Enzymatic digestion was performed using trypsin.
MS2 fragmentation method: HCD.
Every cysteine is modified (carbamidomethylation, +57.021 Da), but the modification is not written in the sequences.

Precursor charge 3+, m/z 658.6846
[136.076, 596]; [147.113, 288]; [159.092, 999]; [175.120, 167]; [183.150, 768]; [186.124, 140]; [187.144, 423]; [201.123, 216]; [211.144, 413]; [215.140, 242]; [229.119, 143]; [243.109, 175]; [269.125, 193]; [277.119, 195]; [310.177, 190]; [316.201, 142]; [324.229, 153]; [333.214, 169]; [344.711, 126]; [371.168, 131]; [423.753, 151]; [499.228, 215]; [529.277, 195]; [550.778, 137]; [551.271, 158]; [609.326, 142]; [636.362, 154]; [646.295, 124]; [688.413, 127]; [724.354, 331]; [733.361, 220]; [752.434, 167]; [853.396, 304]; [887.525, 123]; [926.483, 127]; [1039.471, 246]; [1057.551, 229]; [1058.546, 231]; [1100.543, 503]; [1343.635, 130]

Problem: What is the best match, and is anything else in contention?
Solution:
* PILVAHGWPGNVFEFYK: near certain

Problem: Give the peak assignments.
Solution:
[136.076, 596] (imm. Y); [147.113, 288] (y1+); [159.092, 999] (imm. W); [175.120, 167] (?); [183.150, 768] (a2+); [186.124, 140] (?); [187.144, 423] (?); [201.123, 216] (?); [211.144, 413] (b2+); [215.140, 242] (?); [229.119, 143] (?); [243.109, 175] (?); [269.125, 193] (internal PGN); [277.119, 195] (internal FE); [310.177, 190] (y2+); [316.201, 142] (b6++); [324.229, 153] (b3+); [333.214, 169] (?); [344.711, 126] (b7++); [371.168, 131] (?); [423.753, 151] (?); [499.228, 215] (?); [529.277, 195] (?); [550.778, 137] (y9++); [551.271, 158] (?); [609.326, 142] (?); [636.362, 154] (?); [646.295, 124] (?); [688.413, 127] (b7+); [724.354, 331] (?); [733.361, 220] (y5+); [752.434, 167] (?); [853.396, 304] (?); [887.525, 123] (?); [926.483, 127] (?); [1039.471, 246] (?); [1057.551, 229] (?); [1058.546, 231] (?); [1100.543, 503] (y9+); [1343.635, 130] (y11+)